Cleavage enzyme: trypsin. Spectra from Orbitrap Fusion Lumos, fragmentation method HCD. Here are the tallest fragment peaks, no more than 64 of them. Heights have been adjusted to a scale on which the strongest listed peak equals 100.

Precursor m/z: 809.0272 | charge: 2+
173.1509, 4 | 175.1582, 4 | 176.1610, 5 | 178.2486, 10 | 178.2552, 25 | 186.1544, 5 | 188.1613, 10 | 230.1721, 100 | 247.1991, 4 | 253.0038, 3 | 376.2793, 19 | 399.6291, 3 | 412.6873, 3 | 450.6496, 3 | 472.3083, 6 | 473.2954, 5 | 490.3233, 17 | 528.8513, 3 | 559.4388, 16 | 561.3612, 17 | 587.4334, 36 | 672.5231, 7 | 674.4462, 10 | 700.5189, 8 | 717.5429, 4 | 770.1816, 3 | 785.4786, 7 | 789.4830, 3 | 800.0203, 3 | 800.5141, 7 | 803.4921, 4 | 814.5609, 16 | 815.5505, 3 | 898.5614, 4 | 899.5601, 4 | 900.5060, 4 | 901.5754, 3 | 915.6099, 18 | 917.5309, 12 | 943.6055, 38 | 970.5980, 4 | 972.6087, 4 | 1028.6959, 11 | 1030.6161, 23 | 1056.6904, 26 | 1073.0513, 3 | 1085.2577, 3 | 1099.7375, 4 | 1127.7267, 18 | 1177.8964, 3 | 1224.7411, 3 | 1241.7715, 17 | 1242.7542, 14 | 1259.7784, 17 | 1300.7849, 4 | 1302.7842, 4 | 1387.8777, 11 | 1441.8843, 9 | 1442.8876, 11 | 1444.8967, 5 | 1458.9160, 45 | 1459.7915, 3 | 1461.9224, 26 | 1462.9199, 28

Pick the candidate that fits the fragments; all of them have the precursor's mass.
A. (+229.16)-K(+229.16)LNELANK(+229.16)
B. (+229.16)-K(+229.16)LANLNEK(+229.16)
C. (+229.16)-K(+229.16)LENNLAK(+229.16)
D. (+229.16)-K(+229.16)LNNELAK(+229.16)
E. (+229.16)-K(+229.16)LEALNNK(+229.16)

A ((+229.16)-K(+229.16)LNELANK(+229.16)). Number of matched b and y ions: 16 for A, 6 for B, 9 for C, 8 for D and 8 for E.

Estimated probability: 99%
Ions assigned: tag ion 230.17; y1 376.28; b4++ 472.31; y2-NH3 473.30; y2 490.32; b5++ 528.85; a1 559.44; y3 561.36; b1 587.43; a2 672.52; y4 674.45; b2 700.52; y5-H2O 785.48; p-H2O++ 800.02; p-NH3++ 800.51; y5 803.49; b3 814.56; y6-NH3 900.51; a4 915.61; y6 917.53; b4 943.61; a5 1028.70; y7 1030.62; b5 1056.69; a6 1099.74; b6 1127.73; b7-NH3 1224.74; b7 1241.77